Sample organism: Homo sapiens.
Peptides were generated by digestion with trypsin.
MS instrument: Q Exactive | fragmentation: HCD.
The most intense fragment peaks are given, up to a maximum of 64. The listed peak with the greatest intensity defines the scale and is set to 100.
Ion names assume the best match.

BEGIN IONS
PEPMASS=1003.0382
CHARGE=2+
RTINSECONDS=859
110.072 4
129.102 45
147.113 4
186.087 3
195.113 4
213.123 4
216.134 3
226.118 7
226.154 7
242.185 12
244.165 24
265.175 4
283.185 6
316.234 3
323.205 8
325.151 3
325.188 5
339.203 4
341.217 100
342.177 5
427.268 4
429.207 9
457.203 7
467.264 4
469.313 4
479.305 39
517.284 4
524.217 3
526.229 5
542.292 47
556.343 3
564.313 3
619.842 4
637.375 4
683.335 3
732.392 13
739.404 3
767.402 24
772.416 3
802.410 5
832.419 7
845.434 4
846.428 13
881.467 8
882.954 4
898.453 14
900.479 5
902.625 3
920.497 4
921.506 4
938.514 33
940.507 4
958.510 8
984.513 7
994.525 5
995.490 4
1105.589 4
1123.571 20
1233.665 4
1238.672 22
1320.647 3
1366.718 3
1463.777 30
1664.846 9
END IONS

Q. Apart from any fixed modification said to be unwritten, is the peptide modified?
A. No, nothing to report.

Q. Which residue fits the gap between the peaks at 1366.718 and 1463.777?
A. That is a gap of 97.059, so it matches proline (P) (residue mass 97.053).

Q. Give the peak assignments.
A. y1 +K at 147.113, y2 +P at 244.165, y3 +P at 341.217, y4 +K at 469.313, y5 +S at 556.343, y7 +SE at 772.416, y8 +Q at 900.479, y11 +PQL at 1238.672, y11^2 at 619.842, y13 +GA at 1366.718, y14 +P at 1463.777, y14^2 at 732.392, b2 +LK at 242.185, b4 +GQ at 427.268, b5 +D at 542.292, b8 +PGA at 767.402, b11 +PQL at 1105.589, b12 +Q at 1233.665, b16 at 1664.846, b17^2 +P at 881.467, y1-H2O at 129.102, y2-H2O at 226.154, y3-H2O at 323.205, y16-NH3^2 at 845.434, a8 at 739.404, p-NH3^2 at 994.525, int. GQ at 186.087, int. PP at 195.113, int. SK at 216.134, int. PQ at 226.118, int. PQL at 339.203, int. KGQD at 429.207, int. PGAPQL at 564.313, int. PQLQSE at 683.335

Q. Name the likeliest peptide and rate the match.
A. LKGQDPGAPQLQSESKPPK
Certainty: 99%

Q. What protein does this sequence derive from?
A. G patch domain-containing protein 4 (GPATCH4, Q5T3I0), residues 185 to 203.

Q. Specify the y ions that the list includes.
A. y1, y2, y3, y4, y5, y7, y8, y11, y13 and y14.

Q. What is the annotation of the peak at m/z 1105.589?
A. The signal at m/z 1105.589 is annotated b11: the first 11 residues (LKGQDPGAPQL), charge 1+.